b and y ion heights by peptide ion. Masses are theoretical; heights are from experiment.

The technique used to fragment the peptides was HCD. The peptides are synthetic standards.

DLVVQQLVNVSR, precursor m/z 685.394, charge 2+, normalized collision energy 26
175.119:9 "y1"
229.118:64 "b2"
262.151:22 "y2"
328.187:88 "b3"
361.219:9 "y3"
427.255:24 "b4"
472.270:11 "y8++"
475.262:34 "y4"
521.804:17 "y9++"
555.314:2 "b5"
571.338:10 "y10++"
574.331:40 "y5"
683.372:11 "b6"
687.415:36 "y6"
796.456:13 "b7"
815.473:63 "y7"
895.525:6 "b8"
943.532:100 "y8"
1042.600:97 "y9"
1108.636:3 "b10"
1141.669:8 "y10"

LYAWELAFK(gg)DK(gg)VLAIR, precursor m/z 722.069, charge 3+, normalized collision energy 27
175.119:11 "y1"
277.155:43 "b2"
288.203:7 "y2"
348.192:20 "b3"
359.240:15 "y3"
407.269:2 "y6++"
464.782:4 "y7++"
472.324:16 "y4"
534.271:4 "b4"
571.393:9 "y5"
585.851:11 "y8++"
659.385:21 "y9++"
663.314:6 "b5"
694.904:27 "y10++"
751.446:32 "y11++"
776.398:2 "b6"
813.531:7 "y6"
815.967:37 "y12++"
847.435:4 "b7"
909.007:51 "y13++"
928.557:11 "y7"
944.526:100 "y14++"
994.503:1 "b8"
1026.057:18 "y15++"
1170.695:8 "y8"
1317.764:9 "y9"
1388.801:6 "y10"
1501.885:2 "y11"

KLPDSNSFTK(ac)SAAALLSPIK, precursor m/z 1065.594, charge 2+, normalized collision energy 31
147.113:14 "y1"
242.186:6 "b2"
260.197:5 "y2"
357.250:71 "y3"
444.282:53 "y4"
454.266:6 "b4"
557.366:16 "y5"
670.450:18 "y6"
730.873:7 "b14++"
741.487:11 "y7"
812.524:16 "y8"
883.561:18 "y9"
935.999:21 "b18++"
945.004:100 "y18++"
970.593:41 "y10"
1001.546:22 "y19++"
1140.699:27 "y11"
1160.595:5 "b10"
1241.746:33 "y12"
1318.664:4 "b12"
1388.815:24 "y13"
1460.738:7 "b14"
1475.847:17 "y14"
1589.890:5 "y15"
1676.922:15 "y16"
1686.906:5 "b16"
1889.001:13 "y18"

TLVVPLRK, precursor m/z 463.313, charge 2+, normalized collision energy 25
215.139:71 "b2"
257.179:7 "y4++"
306.713:3 "y5++"
314.207:45 "b3"
356.247:19 "y6++"
412.789:8 "y7++"
413.276:10 "b4"
513.351:90 "y4"
612.419:58 "y5"
711.488:100 "y6"
779.514:1 "b7"
824.572:1 "y7"

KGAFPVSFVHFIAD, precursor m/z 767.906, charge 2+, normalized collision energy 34
134.045:1 "y1"
186.124:3 "b2"
205.082:4 "y2"
257.161:4 "b3"
318.166:1 "y3"
404.229:18 "b4"
465.234:2 "y4"
467.263:2 "b9++"
535.793:100 "b10++"
600.350:2 "b6"
602.293:9 "y5"
609.327:37 "b11++"
665.869:11 "b12++"
687.382:3 "b7"
701.388:6 "b13++"
834.451:7 "b8"
933.519:41 "b9"
935.462:1 "y8"
1070.578:8 "b10"
1131.583:6 "y10"
1217.647:1 "b11"

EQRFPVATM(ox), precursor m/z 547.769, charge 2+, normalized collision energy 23
166.053:81 "y1"
258.108:3 "b2"
267.101:100 "y2"
338.138:54 "y3"
414.210:8 "b3"
414.722:3 "b7++"
437.206:2 "y4"
465.246:10 "b8++"
483.247:1 "y8++"
534.259:25 "y5"
561.278:20 "b4"
658.331:3 "b5"
681.328:7 "y6"
757.399:54 "b6"
828.436:68 "b7"
837.429:9 "y7"
929.484:44 "b8"

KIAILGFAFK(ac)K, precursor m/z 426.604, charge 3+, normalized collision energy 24
147.113:3 "y1"
232.647:5 "y3++"
268.166:17 "y4++"
270.199:3 "b5++"
298.710:3 "b6++"
313.223:2 "b3"
317.218:23 "y2"
341.700:18 "y5++"
370.211:3 "y6++"
372.244:1 "b7++"
426.307:70 "b4"
426.753:3 "y7++"
464.287:69 "y3"
535.324:100 "y4"
539.392:13 "b5"
596.413:75 "b6"
682.392:18 "y5"
739.414:44 "y6"
743.481:27 "b7"
814.519:3 "b8"
852.498:2 "y7"

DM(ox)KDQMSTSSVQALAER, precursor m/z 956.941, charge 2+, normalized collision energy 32
175.119:26 "y1"
263.070:20 "b2"
304.162:12 "y2"
375.199:30 "y3"
391.165:10 "b3"
488.283:16 "y4"
506.192:21 "b4"
559.320:21 "y5"
634.250:11 "b5"
687.378:26 "y6"
765.291:9 "b6"
786.447:13 "y7"
825.909:35 "y15++"
852.323:4 "b7"
873.479:27 "y8"
899.427:21 "y16++"
960.511:42 "y9"
1061.559:44 "y10"
1148.591:100 "y11"
1279.631:63 "y12"
1407.690:41 "y13"
1522.717:48 "y14"
1650.812:3 "y15"

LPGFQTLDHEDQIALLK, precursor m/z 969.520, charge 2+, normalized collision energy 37
147.113:40 "y1"
211.144:19 "b2"
260.197:37 "y2"
268.166:17 "b3"
373.281:20 "y3"
415.234:4 "b4"
444.318:24 "y4"
505.259:3 "b9++"
543.293:5 "b5"
557.402:3 "y5"
569.780:5 "b10++"
627.293:41 "b11++"
644.340:5 "b6"
691.323:100 "b12++"
747.865:5 "b13++"
872.451:11 "b8"
912.978:3 "y16++"
929.530:4 "y8"
1009.510:4 "b9"
1066.589:14 "y9"
1138.553:4 "b10"
1181.616:8 "y10"
1253.580:4 "b11"
1381.638:20 "b12"
1395.748:5 "y12"
1565.759:12 "b14"